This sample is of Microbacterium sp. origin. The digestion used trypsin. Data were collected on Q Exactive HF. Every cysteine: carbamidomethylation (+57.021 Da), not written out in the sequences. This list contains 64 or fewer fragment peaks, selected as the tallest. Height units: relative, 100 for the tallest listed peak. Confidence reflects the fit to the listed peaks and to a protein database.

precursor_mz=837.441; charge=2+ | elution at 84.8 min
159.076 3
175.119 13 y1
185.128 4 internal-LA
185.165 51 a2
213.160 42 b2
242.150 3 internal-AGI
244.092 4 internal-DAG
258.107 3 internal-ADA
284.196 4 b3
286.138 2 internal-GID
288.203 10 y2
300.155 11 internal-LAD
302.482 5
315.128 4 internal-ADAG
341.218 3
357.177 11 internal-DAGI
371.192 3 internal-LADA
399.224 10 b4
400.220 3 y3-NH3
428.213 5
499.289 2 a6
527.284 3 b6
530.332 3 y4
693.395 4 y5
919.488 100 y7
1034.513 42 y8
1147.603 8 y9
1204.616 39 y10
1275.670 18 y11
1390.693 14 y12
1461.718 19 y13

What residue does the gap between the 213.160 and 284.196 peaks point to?
Subtraction gives 71.036, which matches the residue mass of alanine (A) (71.037).

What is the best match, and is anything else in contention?
VLADAGIDPEYLELR
Probability correct: 99%

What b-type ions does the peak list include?
b2, b3, b4 and b6.

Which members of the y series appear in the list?
y1, y2, y4, y5, y7, y8, y9, y10, y11, y12 and y13.

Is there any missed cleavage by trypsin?
None.